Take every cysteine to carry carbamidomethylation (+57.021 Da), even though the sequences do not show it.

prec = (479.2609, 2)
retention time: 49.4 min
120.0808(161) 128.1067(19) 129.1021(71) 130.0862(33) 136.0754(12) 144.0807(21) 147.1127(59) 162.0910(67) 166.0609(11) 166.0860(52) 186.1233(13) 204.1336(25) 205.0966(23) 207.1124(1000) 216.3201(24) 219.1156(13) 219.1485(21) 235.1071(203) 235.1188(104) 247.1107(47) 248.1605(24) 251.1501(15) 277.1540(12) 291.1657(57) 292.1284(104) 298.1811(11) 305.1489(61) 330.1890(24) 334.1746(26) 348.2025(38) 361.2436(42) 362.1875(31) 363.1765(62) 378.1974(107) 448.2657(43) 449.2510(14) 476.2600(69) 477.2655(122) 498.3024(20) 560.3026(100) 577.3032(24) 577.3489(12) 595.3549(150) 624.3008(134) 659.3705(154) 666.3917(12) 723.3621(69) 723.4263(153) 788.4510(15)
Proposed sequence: SFGAPHITK (0.99)
PTMs: none
Elemental formula: C44H68N12O12
Precursor error: -0.7 ppm
Share of listed intensity explained: 59%
Bond coverage: 7 of 8
From protein: Chaperonin GroEL (groEL, B9L698)
Fragment ions: 147.1127 is y1 | 248.1605 is y2 | 361.2436 is y3 | 498.3024 is y4 | 595.3549 is y5 | 298.1811 is y5++ | 666.3917 is y6 | 235.1071 is b2 | 292.1284 is b3 | 129.1021 is y1-H2O | 130.0862 is y1-NH3 | 577.3489 is y5-H2O | 207.1124 is a2 | 205.0966 is FG internal | 235.1188 is PH internal | 251.1501 is HI internal | 348.2025 is PHI internal | 363.1765 is GAPH internal | 449.2510 is PHIT internal | 120.0808 is F immonium
Further peaks fit a co-eluting peptide: SFVM[+15.9949]VSSGK [z=2] - 204.1336 is y2 | 291.1657 is y3 | 334.1746 is b3 | 378.1974 is y4 | 477.2655 is y5 | 624.3008 is y6

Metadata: Organism: Nautilia sp. PV-1. Experimental condition: strain: PV-1; material: cells; genome: NZ_CP026530. The digestion used trypsin. The instrument in this experiment was Q Exactive HF.